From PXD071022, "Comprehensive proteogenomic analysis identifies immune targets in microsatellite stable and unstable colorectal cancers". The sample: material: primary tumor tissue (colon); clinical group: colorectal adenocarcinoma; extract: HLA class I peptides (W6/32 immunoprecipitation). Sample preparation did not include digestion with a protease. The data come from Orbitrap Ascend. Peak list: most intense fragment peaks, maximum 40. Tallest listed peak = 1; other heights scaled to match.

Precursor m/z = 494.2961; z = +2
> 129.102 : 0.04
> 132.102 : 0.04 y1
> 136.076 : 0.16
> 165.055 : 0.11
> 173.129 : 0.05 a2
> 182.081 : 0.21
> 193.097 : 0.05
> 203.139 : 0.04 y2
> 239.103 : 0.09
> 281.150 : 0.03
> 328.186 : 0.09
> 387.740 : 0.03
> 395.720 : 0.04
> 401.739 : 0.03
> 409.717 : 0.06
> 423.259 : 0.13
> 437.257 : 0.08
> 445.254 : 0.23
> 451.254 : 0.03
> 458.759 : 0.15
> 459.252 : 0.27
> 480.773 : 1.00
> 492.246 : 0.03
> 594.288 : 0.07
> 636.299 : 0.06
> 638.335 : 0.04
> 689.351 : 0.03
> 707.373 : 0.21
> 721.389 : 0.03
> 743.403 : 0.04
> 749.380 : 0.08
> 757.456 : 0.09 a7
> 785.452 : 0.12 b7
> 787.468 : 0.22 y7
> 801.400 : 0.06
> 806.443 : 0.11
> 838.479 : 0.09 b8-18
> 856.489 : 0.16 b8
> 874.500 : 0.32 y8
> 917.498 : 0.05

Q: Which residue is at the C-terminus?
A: Residue: leucine or isoleucine (L/I).

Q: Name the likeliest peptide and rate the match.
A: ISTVREVAL (0.98)

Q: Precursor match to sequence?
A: Theory gives m/z 494.2953; the error is then +1.6 ppm.

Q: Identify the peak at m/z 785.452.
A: The m/z 785.452 peak is b7, meaning the first 7 residues (ISTVREV), charge 1+.

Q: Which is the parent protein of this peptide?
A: Cyclin-dependent kinase 4 (CDK4, P11802), residues 51 to 59.

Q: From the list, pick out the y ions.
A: y1, y2, y7 and y8.